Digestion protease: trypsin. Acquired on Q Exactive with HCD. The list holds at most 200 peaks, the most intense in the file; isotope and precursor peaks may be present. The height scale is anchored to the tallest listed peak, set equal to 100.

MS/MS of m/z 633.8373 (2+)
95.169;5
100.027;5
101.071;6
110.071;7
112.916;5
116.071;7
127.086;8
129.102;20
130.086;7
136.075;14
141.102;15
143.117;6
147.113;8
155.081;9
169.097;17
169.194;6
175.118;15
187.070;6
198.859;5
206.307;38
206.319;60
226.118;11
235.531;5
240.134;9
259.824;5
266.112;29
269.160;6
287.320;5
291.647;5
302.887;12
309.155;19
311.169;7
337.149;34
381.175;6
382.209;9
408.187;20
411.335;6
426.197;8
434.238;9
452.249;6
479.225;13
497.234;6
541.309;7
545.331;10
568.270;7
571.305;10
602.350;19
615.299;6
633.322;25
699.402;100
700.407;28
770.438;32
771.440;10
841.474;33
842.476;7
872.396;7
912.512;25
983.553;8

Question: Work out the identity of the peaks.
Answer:
147.113 y1 +K
545.331 y5
602.350 y6 +G
699.402 y7 +P
770.438 y8 +A
841.474 y9 +A
912.512 y10 +A
983.553 y11 +A
187.070 b2 +EG
426.197 b5 +PAA
497.234 b6 +A
568.270 b7 +A
129.102 y1-H2O
130.086 y1-NH3
266.112 b3-H2O
337.149 b4-H2O
408.187 b5-H2O
479.225 b6-H2O
127.086 internal-GP-CO
141.102 internal-PA-CO
155.081 internal-GP
169.097 internal-PA
226.118 internal-GPA
240.134 internal-PAA
311.169 internal-PAAA
382.209 internal-PAAAA
452.249 internal-PGPSL
700.407 y7 iso1
771.440 y8 iso1
842.476 y9 iso1

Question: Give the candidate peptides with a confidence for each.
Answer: EGPAAAAPGPSLTK
Match confidence: 99%